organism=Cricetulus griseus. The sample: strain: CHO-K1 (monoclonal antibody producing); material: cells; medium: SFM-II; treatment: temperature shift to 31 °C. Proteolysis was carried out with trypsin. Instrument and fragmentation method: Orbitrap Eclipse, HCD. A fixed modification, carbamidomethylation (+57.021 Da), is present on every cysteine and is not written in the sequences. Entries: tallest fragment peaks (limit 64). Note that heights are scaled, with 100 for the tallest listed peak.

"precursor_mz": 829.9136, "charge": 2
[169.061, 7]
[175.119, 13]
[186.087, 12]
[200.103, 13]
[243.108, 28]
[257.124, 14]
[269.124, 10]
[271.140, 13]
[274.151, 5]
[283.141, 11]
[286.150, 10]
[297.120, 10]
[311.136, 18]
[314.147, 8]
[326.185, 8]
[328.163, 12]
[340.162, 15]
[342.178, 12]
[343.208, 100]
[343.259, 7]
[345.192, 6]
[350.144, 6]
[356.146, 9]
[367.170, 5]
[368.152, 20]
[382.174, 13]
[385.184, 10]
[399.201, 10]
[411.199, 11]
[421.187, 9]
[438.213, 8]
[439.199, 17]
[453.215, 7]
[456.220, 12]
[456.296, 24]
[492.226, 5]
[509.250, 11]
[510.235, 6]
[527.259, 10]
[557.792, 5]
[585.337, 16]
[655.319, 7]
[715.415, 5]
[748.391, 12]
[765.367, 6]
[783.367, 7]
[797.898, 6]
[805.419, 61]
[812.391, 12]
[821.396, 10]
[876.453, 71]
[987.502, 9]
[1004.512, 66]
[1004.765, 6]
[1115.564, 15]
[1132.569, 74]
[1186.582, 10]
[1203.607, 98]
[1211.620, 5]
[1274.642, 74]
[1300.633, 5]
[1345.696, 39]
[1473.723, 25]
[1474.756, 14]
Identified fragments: y1 +R (175.12), y3 +PA (343.21), y4 +I (456.30), y5 +E (585.34), y6 +Y (748.39), y7 +G (805.42), y8 +A (876.45), y9 +Q (1004.51), y10 +Q (1132.57), y11 +A (1203.61), y12 +A (1274.64), y13 +A (1345.70), y15 +GA (1473.72), b2 +GQ (186.09), b3 +G (243.11), b4 +A (314.15), b5 +A (385.18), b6 +A (456.22), b7 +A (527.26), b8 +Q (655.32), b9 +Q (783.37), y3-17 (326.19), y9-17 (987.50), y10-17 (1115.56), y10-18^2+ (557.79), y11-17 (1186.58), b2-17 (169.06), b4-17 (297.12), b5-18 (367.17), b5-17 (368.15), b6-18 (438.21), b6-17 (439.20), b7-18 (509.25), b7-17 (510.24), b9-18 (765.37), a4 (286.15), parent-17^2+ (821.40), int AQ (200.10), int QQ (257.12), int AAQ (271.14), int AQQ (328.16), int AAAQ (342.18), int AAQQ (399.20)
Ranked matches:
1. GQGAAAAQQAGYEIPAR, 0.99
Modified residues: none
Calculated monoisotopic mass: 1657.8172 Da
Matched intensity: 84%
Backbone bonds with an ion: 14 of 16
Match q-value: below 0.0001
Order not fixed by the main ion series: G1-Q2, P15-A16